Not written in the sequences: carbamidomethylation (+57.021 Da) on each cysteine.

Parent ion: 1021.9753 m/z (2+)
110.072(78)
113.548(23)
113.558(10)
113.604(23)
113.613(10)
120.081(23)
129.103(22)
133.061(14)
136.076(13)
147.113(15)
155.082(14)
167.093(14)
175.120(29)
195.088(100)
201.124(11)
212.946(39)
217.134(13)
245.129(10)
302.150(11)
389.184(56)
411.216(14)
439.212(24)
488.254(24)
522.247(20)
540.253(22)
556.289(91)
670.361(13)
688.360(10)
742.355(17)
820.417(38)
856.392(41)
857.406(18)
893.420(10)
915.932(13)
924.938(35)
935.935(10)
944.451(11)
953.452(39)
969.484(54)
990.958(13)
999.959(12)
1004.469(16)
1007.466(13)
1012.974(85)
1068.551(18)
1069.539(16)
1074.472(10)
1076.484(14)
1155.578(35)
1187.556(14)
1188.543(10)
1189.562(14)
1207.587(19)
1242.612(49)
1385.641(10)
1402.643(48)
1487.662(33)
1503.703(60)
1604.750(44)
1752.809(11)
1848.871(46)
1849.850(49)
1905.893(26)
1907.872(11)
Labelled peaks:
- y1, 175.120
- y4, 556.289
- y6, 742.355
- y7, 856.392
- y8, 969.484
- y9, 1068.551
- y10, 1155.578
- y11, 1242.612
- y12, 1402.643
- y13, 1503.703
- y14, 1604.750
- y16, 1848.871
- y16²⁺, 924.938
- y17, 1905.893
- y17²⁺, 953.452
- b2, 195.088
- b4, 439.212
- b5, 540.253
- b10, 1074.472
- b11, 1187.556
- b14, 1487.662
- y12-NH3, 1385.641
- y16-H2O²⁺, 915.932
- y17-H2O²⁺, 944.451
- b5-H2O, 522.247
- a2, 167.093
- a4, 411.216
- p-H2O²⁺, 1012.974
- internal-GP, 155.082
- internal-PF-CO, 217.134
- internal-PF, 245.129
- internal-GPF, 302.150
- imm(H), 110.072
- imm(F), 120.081
Plausible peptides:
#1 HGPFTTCSSVLNADSFFR [almost certain, 99%]
Modifications: only the fixed ones | Elemental formula: C90H131N25O28S | Monoisotopic mass: 2041.9316 Da | Precursor error: +2.2 ppm | Explained intensity: 67% | Backbone bonds with an ion: 13 of 17 | Source protein: MAM and LDL-receptor class A domain-containing protein 1 isoform X1 (wu:fb63a08, A0AC58HW96) | Residues: 413-430 | Taxon: Danio rerio | Measured neutral mass: 2041.936 Da | Residues whose order the peaks leave open: P3-F4, A13-D14, S15-F17

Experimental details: The biological material was derived from Danio rerio. The peptides come from proteins digested with trypsin. The instrument was Q Exactive HF, and the fragmentation method was HCD.